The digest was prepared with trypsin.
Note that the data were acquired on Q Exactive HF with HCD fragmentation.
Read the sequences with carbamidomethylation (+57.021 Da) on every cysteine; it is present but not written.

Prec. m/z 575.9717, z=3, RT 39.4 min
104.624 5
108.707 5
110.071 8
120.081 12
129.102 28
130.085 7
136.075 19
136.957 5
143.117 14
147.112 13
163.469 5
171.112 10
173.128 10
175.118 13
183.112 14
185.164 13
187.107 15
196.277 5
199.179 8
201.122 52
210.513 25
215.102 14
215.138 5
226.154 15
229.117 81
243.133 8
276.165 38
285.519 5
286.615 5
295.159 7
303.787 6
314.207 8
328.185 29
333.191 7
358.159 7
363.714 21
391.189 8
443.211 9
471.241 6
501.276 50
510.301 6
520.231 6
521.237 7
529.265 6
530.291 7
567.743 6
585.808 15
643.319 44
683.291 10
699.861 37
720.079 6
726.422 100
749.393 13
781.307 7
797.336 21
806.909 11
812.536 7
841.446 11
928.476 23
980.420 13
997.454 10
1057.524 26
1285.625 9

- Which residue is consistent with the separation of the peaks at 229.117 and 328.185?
  Delta = 99.068; match: valine (V) (residue mass 99.068).

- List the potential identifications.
  1) IDVIDIESDPKPQTR (0.99)

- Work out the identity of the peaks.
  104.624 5 unknown
108.707 5 unknown
110.071 8 unknown
120.081 12 unknown
129.102 28 unknown
130.085 7 unknown
136.075 19 unknown
136.957 5 unknown
143.117 14 unknown
147.112 13 unknown
163.469 5 unknown
171.112 10 unknown
173.128 10 unknown
175.118 13 y1
183.112 14 unknown
185.164 13 unknown
187.107 15 internal-DV-CO
196.277 5 unknown
199.179 8 unknown
201.122 52 a2
210.513 25 unknown
215.102 14 internal-DV
215.138 5 internal-IE-CO
226.154 15 internal-PK
229.117 81 b2
243.133 8 internal-IE
276.165 38 y2
285.519 5 unknown
286.615 5 unknown
295.159 7 unknown
303.787 6 unknown
314.207 8 unknown
328.185 29 b3
333.191 7 unknown
358.159 7 internal-DIE
363.714 21 y6²⁺
391.189 8 unknown
443.211 9 internal-DVID
471.241 6 internal-IDIE
501.276 50 y4
510.301 6 unknown
520.231 6 unknown
521.237 7 unknown
529.265 6 y9²⁺
530.291 7 unknown
567.743 6 unknown
585.808 15 y10²⁺
643.319 44 y11²⁺
683.291 10 unknown
699.861 37 y12²⁺
720.079 6 unknown
726.422 100 y6
749.393 13 y13²⁺
781.307 7 unknown
797.336 21 unknown
806.909 11 y14²⁺
812.536 7 unknown
841.446 11 y7
928.476 23 y8
980.420 13 unknown
997.454 10 unknown
1057.524 26 y9
1285.625 9 y11

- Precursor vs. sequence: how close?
  From the calculated m/z, 575.9721, an error of -0.7 ppm follows.

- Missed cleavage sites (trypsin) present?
  There are none.

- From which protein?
  Antho-RFamide neuropeptides type 2-like isoform X1 (LOC116295815, A0A6P8I4A8, Actinia tenebrosa), residues 372 to 386.